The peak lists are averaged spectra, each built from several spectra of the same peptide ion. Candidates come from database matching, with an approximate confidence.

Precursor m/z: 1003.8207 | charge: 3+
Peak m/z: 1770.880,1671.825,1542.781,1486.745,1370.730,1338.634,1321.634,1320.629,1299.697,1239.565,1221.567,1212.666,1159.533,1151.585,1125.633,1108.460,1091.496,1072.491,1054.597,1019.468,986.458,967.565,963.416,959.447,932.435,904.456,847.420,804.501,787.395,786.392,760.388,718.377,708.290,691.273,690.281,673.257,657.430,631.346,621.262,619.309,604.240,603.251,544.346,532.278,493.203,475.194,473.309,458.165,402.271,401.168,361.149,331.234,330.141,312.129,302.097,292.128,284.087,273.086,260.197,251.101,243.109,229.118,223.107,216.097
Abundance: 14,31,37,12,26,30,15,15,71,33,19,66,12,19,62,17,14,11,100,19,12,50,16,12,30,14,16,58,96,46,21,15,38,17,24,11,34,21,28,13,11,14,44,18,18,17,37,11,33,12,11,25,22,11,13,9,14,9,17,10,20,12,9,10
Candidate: GGQSYQSPGTYLVEGDASSASYFLAAAAIK
Posterior probability: 99%
Calculated monoisotopic mass: 3008.4403 Da
Protein match: 3-phosphoshikimate 1-carboxyvinyltransferase (aroA, P0A6D3)
Protein positions: 227-256
Taxon: Escherichia coli
Order taken from the database: G1-Q3, P8-T10, Y11-L12, G15-D16, I29-K30
Assigned peaks:
internal QS	216.097
internal SY-CO	223.107
internal VE	229.118
b(3)	243.109
internal SY	251.101
y(2)	260.197
internal EGD-H2O	284.087
internal YQ	292.128
internal EGD	302.097
b(4)-H2O	312.129
b(4)	330.141
y(3)	331.234
internal VEGD	401.168
y(4)	402.271
y(5)	473.309
b(5)-H2O	475.194
b(5)	493.203
internal PGTYL	532.278
y(6)	544.346
b(6)-H2O	603.251
b(6)-NH3	604.240
b(6)	621.262
internal PGTYLV	631.346
y(7)	657.430
b(7)-H2O	690.281
b(7)-NH3	691.273
b(7)	708.290
y(8)	804.501
b(10)	963.416
y(9)	967.565
y(10)	1054.597
y(11)	1125.633
y(23)^2	1151.585
y(12)	1212.666
b(12)	1239.565
y(13)	1299.697
b(13)-H2O	1320.629
b(13)-H2O+i	1321.634
b(13)	1338.634
y(14)	1370.730
y(16)	1542.781
y(17)	1671.825
y(18)	1770.880

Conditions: The specimen is from Escherichia coli. Frag. method: HCD.